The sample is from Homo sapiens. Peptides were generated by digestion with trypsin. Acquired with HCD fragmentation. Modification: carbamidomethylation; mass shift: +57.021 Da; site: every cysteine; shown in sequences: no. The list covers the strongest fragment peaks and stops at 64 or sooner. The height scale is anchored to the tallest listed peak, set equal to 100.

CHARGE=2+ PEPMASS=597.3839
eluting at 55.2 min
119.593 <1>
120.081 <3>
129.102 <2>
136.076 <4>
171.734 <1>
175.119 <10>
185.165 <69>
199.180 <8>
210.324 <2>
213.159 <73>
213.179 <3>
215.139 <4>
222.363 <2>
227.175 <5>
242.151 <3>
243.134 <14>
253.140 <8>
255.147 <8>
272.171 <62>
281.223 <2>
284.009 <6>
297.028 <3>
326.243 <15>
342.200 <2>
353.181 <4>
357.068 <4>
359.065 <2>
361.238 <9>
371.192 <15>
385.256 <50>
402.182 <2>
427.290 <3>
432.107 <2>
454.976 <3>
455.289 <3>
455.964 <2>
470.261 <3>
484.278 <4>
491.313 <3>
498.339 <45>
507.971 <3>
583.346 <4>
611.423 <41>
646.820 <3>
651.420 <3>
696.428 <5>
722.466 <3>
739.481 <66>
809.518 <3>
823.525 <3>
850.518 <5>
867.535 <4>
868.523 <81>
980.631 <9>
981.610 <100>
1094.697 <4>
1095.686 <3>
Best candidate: VLLQ(deam)QLLLPR - 99%
Modified residues: deamidation on Q4; Molecular formula: C56H100N14O14; Precursor mass error: -0.9 ppm; Bond coverage: 9 of 9; Species: Homo sapiens; Observed mass: 1192.753 Da; Residues whose order the peaks leave open: none
Fragment assignments: 175.119: y1, 185.165: a2, 199.180: int(LL-CO), 213.159: b2, 215.139: int(LQ(deam)-CO), 227.175: int(LL), 242.151: int(QL), 243.134: int(LQ(deam)), 255.147: y2-NH3, 272.171: y2, 326.243: b3, 371.192: int(LQ(deam)Q), 385.256: y3, 427.290: a4, 455.289: b4, 484.278: int(LLQ(deam)Q), 491.313: y8++, 498.339: y4, 583.346: b5, 611.423: y5, 696.428: b6, 739.481: y6, 809.518: b7, 868.523: y7, 981.610: y8, 1094.697: y9